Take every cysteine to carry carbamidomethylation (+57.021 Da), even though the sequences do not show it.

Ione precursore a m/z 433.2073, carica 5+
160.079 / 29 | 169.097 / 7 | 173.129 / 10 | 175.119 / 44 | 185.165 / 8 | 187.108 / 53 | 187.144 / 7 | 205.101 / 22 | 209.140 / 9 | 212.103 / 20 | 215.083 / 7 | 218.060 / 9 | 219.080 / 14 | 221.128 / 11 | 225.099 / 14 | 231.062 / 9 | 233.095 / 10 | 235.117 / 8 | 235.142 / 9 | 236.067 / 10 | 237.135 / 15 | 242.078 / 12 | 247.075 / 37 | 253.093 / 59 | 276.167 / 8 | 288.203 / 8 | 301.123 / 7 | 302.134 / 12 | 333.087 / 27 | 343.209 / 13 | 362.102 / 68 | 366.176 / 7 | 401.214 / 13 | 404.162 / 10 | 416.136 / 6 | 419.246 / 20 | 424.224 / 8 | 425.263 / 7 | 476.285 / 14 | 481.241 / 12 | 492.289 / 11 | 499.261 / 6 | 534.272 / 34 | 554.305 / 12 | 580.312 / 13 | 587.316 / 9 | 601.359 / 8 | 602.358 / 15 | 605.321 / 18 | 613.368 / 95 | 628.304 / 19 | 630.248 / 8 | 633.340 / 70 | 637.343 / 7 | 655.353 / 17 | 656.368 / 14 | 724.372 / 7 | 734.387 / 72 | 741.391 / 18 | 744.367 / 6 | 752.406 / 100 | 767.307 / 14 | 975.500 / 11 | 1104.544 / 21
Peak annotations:
| m/z | ion |
|---|---|
| 175.119 | y1 |
| 218.060 | b2 |
| 288.203 | y2 |
| 333.087 | b3 |
| 366.176 | int. EHV |
| 425.263 | y3 |
| 481.241 | int. TEHL |
| 554.305 | y4 |
| 637.343 | y5-H2O |
| 655.353 | y5 |
| 752.406 | y6 |
ID: GCDVITFDHEHVPTEHLR
Conf.: probable, 90%
Not ruled out: nothing close
Modifications: only the fixed ones
Monoisotopic mass: 2161.0011 Da
Matched intensity: 20%
Bond coverage: 8 of 17
Protein match: N5-carboxyaminoimidazole ribonucleotide synthase (purK, A0ABY3Z505)

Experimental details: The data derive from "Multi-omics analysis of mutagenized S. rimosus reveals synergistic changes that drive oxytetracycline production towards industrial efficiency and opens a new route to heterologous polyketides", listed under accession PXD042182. Taxonomy: Streptomyces rimosus subsp. rimosus. Recorded for this sample: material: cells. The proteins underwent trypsin digestion. Tandem mass spectra were obtained on Q Exactive HF. Multiply charged fragments may be listed at their singly charged m/z, since the data were charge-deconvoluted.